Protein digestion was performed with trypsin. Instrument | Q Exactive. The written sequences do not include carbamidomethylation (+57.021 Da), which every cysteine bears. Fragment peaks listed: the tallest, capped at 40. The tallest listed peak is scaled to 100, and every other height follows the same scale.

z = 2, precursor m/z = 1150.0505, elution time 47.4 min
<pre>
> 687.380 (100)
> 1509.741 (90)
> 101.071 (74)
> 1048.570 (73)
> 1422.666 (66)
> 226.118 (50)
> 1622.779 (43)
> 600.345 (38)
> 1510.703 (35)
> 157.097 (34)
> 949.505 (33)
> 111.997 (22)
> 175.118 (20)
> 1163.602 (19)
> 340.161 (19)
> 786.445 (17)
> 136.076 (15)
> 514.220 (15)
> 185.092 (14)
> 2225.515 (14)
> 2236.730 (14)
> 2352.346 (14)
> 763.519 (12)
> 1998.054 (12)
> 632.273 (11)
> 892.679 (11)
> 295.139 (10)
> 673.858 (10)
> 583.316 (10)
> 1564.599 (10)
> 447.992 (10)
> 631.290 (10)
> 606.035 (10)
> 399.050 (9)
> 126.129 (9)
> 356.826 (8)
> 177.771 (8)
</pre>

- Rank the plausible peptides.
  SPQNSYLSGSDDVYVSPSQIR
How sure: 0.99
Alternatives: -

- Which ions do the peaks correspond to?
  m/z 101.071: Q immonium
m/z 136.076: Y immonium
m/z 157.097: a2
m/z 175.118: y1
m/z 185.092: b2
m/z 226.118: int(PQ)
m/z 295.139: b3-H2O
m/z 340.161: int(PQN)
m/z 514.220: b5
m/z 583.316: y5-NH3
m/z 600.345: y5
m/z 687.380: y6
m/z 786.445: y7
m/z 949.505: y8
m/z 1048.570: y9
m/z 1163.602: y10
m/z 1422.666: y13
m/z 1509.741: y14
m/z 1622.779: y15

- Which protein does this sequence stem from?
  Transcription termination factor Rho (rho, S6A8L5, Treponema pedis), residues 175 to 195.

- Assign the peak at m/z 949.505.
  The signal at m/z 949.505 corresponds to y8, namely the last 8 residues (YVSPSQIR), charge 1+.